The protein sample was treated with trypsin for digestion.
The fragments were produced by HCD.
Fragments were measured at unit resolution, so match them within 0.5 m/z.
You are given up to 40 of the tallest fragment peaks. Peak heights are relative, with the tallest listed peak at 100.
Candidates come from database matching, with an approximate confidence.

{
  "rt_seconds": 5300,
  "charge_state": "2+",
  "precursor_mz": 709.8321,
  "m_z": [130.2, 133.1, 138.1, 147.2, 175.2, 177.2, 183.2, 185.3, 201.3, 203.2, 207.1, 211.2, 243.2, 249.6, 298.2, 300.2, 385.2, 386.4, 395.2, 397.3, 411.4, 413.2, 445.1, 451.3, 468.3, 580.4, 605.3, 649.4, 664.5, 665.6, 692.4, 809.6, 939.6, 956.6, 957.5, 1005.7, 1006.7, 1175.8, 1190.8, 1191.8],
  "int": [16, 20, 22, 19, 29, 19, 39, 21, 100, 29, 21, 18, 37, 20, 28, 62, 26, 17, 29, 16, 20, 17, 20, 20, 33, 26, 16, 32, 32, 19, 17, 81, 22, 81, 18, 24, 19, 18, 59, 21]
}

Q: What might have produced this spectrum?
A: EVSFFTQEFER, confident, 99%

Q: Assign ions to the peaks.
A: 175.2: y1+; 201.3: a2+; 211.2: b2-H2O+; 298.2: b3-H2O+; 451.3: y3+; 580.4: y4+; 809.6: y6+; 939.6: y7-NH3+; 956.6: y7+; 957.5: y7+ M+1; 1190.8: y9+; 1191.8: y9+ M+1

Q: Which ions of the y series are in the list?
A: y1, y3, y4, y6, y7 and y9.

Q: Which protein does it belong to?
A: V-type ATP synthase beta chain (atpB, Q9RWG7), residues 193 to 203.